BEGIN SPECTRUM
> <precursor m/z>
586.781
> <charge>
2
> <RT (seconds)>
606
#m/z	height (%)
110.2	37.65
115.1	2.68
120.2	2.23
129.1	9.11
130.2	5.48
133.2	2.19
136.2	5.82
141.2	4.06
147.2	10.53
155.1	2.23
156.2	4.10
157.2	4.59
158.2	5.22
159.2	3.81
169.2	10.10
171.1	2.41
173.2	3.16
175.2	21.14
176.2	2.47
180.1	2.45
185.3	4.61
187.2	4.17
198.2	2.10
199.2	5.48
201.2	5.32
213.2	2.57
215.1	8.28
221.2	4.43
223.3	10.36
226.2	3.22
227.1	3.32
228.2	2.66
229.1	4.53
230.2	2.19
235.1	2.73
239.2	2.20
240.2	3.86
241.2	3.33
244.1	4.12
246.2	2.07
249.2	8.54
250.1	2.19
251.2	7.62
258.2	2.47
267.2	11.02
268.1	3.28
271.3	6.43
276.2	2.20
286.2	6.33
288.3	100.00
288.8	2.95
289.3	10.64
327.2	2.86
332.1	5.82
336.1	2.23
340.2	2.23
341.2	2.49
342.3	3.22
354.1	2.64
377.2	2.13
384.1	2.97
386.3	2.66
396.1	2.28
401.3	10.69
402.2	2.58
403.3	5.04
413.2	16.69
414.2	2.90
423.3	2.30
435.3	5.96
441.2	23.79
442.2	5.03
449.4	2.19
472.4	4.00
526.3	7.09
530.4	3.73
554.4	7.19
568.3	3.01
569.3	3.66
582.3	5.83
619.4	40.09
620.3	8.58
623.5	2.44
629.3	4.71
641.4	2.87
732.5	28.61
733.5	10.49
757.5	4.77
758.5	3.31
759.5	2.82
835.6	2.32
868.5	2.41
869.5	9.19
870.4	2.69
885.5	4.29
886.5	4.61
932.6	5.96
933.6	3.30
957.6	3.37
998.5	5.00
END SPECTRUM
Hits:
* SSEHISEDLR (99%)
Mods: none; Monoisotopic mass: 1171.5469 Da; Cleavages seen: 6 of 9; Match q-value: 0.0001; Species: Apis mellifera; Order taken from the database: S1-E3, L9-R10
Interpreted peaks: 288.3 y2, 403.3 y3, 619.4 y5, 732.5 y6, 869.5 y7, 441.2 b4, 554.4 b5, 641.4 b6, 885.5 b8, 271.3 y2-NH3, 386.3 y3-NH3, 286.2 b3-H2O, 147.2 a2, 276.2 a3, 413.2 a4, 175.2 b2 or y1, 110.2 immonium H, 442.2 b4 M+1, 620.3 y5 M+1, 733.5 y6 M+1, 870.4 y7 M+1

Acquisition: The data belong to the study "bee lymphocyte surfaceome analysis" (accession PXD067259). Species sampled: Apis mellifera. Experimental condition: material: hemocytes; extract: cell-surface tryptic shaving peptides. Digestion was done with trypsin. Instrument: Orbitrap Exploris 240, HCD. Fragment m/z values are accurate only to about 0.5.